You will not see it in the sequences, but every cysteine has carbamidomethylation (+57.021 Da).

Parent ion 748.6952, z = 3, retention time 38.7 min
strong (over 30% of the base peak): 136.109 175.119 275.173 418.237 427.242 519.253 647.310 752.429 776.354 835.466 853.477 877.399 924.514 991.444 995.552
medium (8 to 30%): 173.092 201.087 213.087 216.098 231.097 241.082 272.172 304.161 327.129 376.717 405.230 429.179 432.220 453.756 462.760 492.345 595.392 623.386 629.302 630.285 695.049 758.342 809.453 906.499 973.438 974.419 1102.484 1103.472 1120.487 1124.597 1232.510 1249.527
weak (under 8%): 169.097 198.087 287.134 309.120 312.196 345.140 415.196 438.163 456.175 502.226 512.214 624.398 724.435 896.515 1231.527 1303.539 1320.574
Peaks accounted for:
  175.119 y_1
  304.161 y_2
  432.220 y_3
  519.253 y_4
  647.310 y_5
  776.354 y_6
  877.399 y_7
  991.444 y_8
  1120.487 y_9
  1249.527 y_10
  1320.574 y_11
  492.345 b_4
  623.386 b_5
  312.196 b_5^2+
  752.429 b_6
  376.717 b_6^2+
  853.477 b_7
  427.242 b_7^2+
  924.514 b_8
  462.760 b_8^2+
  995.552 b_9
  1124.597 b_10
  287.134 y_2-NH3
  415.196 y_3-NH3
  502.226 y_4-NH3
  629.302 y_5-H2O
  630.285 y_5-NH3
  758.342 y_6-H2O
  973.438 y_8-H2O
  974.419 y_8-NH3
  1102.484 y_9-H2O
  1231.527 y_10-H2O
  1232.510 y_10-NH3
  1303.539 y_11-NH3
  835.466 b_7-H2O
  418.237 b_7-H2O^2+
  906.499 b_8-H2O
  453.756 b_8-H2O^2+
  136.109 a_1
  595.392 a_5
  724.435 a_6
  896.515 a_8
  169.097 PA internal
  173.092 TA internal
  198.087 NT-H2O internal
  201.087 AE internal
  213.087 ET-H2O internal
  216.098 NT internal
  231.097 ET internal
  327.129 ENT-H2O internal
  345.140 ENT internal
  429.179 PAME internal
Leading candidate: [Dimethyl:2H(4)]-MK[Dimethyl:2H(4)]PAMETAAEENTEQSQER - highly likely, 90%
PTMs: a deuterated dimethyl label on the N-terminus and a deuterated dimethyl label on K2; Formula: C90H142[2H]8N26O36S2; Monoisotopic mass: 2243.0650 Da; Precursor error: -0.5 ppm; Explained intensity: 85%; Bond coverage: 15 of 18; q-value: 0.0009; Protein match: Neuronal membrane glycoprotein M6-b (Gpm6b, P35803); Position in protein: 1-19; Protein's organism: Mus musculus; Observed mass: 2243.064 Da; Residues the ladder does not order: M1-A4

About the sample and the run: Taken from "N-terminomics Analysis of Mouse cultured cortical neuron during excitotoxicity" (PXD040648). The sample is from Mus musculus. Sample conditions: strain: C57BL/6; material: primary cortical neurons (embryonic, 7 days in vitro); medium: neurobasal medium with B27; extract: N-terminal peptide enrichment (TAILS); fraction: fraction 2. Proteolysis was carried out with trypsin. The mass spectrometer used was LTQ Orbitrap, with HCD as the fragmentation method.